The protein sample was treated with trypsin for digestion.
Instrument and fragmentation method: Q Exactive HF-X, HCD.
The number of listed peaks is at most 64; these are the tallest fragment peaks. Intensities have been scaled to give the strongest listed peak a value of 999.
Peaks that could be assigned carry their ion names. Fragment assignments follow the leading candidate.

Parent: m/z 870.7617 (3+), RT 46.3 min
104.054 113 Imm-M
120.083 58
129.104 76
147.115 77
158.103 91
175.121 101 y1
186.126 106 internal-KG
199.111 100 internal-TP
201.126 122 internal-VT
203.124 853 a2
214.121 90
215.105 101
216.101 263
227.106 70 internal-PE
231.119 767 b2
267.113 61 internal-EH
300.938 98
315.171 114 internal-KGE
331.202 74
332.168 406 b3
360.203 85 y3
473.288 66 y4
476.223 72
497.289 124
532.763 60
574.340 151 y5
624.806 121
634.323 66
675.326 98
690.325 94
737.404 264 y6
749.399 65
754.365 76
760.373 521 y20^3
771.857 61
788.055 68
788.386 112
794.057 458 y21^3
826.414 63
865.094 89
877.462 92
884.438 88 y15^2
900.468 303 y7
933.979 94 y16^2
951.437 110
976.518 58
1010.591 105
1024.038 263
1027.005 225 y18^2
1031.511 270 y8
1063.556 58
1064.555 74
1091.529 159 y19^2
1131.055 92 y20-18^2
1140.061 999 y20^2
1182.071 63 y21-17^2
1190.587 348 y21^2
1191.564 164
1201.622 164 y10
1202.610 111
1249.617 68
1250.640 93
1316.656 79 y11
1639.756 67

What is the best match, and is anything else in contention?
MVTPEGEVKGEHDGLMYYTIGQR
Assignment confidence: firm, 99%